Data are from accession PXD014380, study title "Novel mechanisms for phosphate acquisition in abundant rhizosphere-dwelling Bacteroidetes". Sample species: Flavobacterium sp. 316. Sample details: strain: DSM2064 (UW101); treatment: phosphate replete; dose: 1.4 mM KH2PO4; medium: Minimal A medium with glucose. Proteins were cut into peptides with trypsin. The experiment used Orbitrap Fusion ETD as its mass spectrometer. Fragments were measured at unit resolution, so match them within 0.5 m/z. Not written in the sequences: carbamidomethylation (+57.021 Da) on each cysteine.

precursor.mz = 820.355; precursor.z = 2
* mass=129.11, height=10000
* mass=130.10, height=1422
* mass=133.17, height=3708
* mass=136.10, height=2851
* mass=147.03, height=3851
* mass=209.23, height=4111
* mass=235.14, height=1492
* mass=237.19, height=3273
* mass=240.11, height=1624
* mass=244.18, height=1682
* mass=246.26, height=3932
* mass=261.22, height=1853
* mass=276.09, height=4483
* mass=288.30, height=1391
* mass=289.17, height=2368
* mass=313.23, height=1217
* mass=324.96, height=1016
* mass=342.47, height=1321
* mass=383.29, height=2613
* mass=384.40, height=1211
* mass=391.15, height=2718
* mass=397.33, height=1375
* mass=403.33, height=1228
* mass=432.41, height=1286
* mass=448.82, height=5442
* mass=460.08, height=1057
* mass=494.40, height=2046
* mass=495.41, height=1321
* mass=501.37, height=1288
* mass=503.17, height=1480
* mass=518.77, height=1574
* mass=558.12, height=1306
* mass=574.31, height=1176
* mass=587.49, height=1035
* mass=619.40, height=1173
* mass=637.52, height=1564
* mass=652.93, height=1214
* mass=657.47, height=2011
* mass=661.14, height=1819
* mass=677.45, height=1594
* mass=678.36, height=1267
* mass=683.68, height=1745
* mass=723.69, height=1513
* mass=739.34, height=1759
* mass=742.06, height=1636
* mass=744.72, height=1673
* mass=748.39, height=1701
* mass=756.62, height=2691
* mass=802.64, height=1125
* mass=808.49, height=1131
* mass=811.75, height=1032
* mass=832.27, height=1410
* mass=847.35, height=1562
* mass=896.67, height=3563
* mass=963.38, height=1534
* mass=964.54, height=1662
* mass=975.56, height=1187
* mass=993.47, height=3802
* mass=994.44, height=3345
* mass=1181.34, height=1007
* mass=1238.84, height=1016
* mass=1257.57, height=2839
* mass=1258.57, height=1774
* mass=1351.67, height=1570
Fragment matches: 147.03 -> y1; 246.26 -> y2; 383.29 -> y3; 677.45 -> y5; 808.49 -> y6; 993.47 -> y8; 1351.67 -> y11; 756.62 -> y12++; 129.11 -> b2; 289.17 -> b3; 832.27 -> b8; 963.38 -> b9; 1257.57 -> b11; 261.22 -> a3; 136.10 -> Y immonium; 1258.57 -> b11 13C
Sequences that fit:
* GACDDKGQMYMHVK 99%
Modifications: only the fixed ones
Molecular formula: C67H106N20O22S3
Monoisotopic mass: 1638.6953 Da
Explained intensity: 35%
Precursor neutral mass: 1638.695 Da
Residues whose order the peaks leave open: G1-A2, D4-K6, G7-Q8, Y10-M11